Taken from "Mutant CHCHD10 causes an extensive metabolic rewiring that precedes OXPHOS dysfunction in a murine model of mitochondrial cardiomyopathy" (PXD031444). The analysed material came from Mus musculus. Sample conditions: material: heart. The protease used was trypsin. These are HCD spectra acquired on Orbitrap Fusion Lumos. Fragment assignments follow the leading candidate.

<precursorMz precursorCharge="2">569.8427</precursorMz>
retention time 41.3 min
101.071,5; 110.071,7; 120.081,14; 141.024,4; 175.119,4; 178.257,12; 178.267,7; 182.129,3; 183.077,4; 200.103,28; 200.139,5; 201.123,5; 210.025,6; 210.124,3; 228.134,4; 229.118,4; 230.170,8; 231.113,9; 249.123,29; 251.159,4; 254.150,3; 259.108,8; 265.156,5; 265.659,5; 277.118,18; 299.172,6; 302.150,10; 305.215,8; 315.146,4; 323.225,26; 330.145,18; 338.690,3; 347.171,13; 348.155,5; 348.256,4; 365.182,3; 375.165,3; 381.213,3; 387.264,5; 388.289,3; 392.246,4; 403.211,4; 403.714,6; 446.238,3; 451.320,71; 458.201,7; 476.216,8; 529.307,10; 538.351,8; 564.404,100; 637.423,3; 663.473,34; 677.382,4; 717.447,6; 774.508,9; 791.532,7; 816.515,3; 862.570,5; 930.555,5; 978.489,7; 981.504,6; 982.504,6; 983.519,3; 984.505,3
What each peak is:
m/z 451.320: y1
m/z 564.404: y2
m/z 663.473: y3
m/z 791.532: y4
m/z 862.570: y5
m/z 277.118: b2
m/z 348.155: b3
m/z 476.216: b4
m/z 774.508: y4-17
m/z 259.108: b2-18
m/z 330.145: b3-18
m/z 458.201: b4-18
m/z 249.123: a2
m/z 200.103: internal AQ
m/z 200.139: internal QV-28
m/z 228.134: internal QV
m/z 299.172: internal AQV
m/z 347.171: internal FAQ
m/z 446.238: internal FAQV
m/z 101.071: immonium Q
m/z 120.081: immonium F
m/z 305.215: tag ion
Proposed peptides:
#1 EFAQVIK(+304.21) (confidence 99%)
Modified residues: a TMTpro tag on K7
Error: -0.9 ppm
Share of listed intensity explained: 63%
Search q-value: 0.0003
Protein: Fumarate hydratase, mitochondrial (Fh, P97807)
Protein positions: 221-227
Protein's organism: Mus musculus
Precursor neutral mass: 1137.671 Da